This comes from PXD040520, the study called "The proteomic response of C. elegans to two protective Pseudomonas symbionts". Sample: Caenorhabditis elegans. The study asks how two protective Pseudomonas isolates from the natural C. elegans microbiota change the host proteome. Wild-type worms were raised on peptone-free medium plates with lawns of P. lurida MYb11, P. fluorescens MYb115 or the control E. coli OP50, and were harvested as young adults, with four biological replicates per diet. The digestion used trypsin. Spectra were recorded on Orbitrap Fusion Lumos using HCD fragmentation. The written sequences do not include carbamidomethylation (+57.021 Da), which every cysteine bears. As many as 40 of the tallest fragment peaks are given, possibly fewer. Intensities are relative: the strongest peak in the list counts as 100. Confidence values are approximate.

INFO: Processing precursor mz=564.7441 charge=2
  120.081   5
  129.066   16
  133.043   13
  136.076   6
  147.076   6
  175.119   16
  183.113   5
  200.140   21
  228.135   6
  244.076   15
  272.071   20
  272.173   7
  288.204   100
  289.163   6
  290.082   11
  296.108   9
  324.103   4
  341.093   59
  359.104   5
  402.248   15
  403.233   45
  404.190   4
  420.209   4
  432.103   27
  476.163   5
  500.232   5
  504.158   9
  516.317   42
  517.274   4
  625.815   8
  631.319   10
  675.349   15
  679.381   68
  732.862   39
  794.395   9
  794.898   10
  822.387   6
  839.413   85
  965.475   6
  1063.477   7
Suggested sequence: ECCYIDLR
Probability: 0.99
Also possible: -
Formula: C46H73N13O16S2
Theoretical neutral mass: 1127.4740 Da
Precursor error: -0.3 ppm
Matched intensity: 61%
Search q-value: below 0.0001
Order not shown by the fragments: E1-C2
Fragment annotation: imm(C(cam)) 133.043, imm(Y) 136.076, y1 175.119, b2-H2O 272.071, y2 288.204, b2 290.082, internal CY-CO 296.108, internal CY 324.103, y3 403.233, y6++ 420.209, b3-H2O 432.103, y4 516.317, y5 679.381, y6-NH3 822.387, y6 839.413